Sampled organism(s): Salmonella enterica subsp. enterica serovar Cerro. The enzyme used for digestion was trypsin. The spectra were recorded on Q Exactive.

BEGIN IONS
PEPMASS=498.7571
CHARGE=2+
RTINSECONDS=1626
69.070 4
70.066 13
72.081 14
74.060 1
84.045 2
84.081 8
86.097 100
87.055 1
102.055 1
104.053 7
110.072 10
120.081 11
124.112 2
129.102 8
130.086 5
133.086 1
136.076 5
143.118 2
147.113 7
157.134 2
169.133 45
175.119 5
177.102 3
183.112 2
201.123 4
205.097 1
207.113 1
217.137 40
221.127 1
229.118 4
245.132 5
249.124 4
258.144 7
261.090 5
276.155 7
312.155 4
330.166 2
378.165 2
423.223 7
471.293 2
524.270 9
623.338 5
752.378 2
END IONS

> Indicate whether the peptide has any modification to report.
Negative.

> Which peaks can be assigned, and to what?
147.113 y1, 276.155 y2, 423.223 y3, 524.270 y4, 623.338 y5, 752.378 y6, 245.132 b2, 129.102 y1-18, 130.086 y1-17, 258.144 y2-18, 217.137 a2, 183.112 int VT-18, 201.123 int VT, 221.127 int TF-28, 229.118 int EV, 249.124 int TF, 261.090 int ME, 312.155 int EVT-18, 330.166 int EVT, 378.165 int TFE, 72.081 immonium V, 74.060 immonium T, 84.045 immonium E-18, 84.081 immonium K-17, 86.097 immonium L/I, 102.055 immonium E, 104.053 immonium M, 120.081 immonium F

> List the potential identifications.
IMEVTFEK
P(correct): 99%

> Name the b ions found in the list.
b2.